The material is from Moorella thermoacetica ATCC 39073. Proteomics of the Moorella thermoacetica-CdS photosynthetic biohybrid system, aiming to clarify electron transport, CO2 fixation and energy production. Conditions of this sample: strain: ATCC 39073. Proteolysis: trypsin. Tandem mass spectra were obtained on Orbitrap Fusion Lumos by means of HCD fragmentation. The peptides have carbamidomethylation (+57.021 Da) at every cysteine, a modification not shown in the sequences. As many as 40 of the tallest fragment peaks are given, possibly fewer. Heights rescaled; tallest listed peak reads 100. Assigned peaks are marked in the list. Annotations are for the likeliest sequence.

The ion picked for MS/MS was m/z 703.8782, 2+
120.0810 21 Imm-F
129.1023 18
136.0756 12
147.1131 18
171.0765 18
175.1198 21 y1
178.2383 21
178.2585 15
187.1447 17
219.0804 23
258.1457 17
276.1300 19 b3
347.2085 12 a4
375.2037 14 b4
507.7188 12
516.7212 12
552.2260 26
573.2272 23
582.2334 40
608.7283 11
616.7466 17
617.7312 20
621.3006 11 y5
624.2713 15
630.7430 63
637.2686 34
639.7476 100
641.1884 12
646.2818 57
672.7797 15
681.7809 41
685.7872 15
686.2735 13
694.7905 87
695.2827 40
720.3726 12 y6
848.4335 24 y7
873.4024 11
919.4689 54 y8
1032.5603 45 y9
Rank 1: AGFVIAQVTVMDR
Confidence: 99%
Error: +2.2 ppm; Matched intensity: 22%; Bonds covered: 7 of 12; Protein: DNA methylase N-4/N-6 (Moth_0639, Q2RKS2); Protein's organism: Moorella thermoacetica; Precursor neutral mass: 1405.742 Da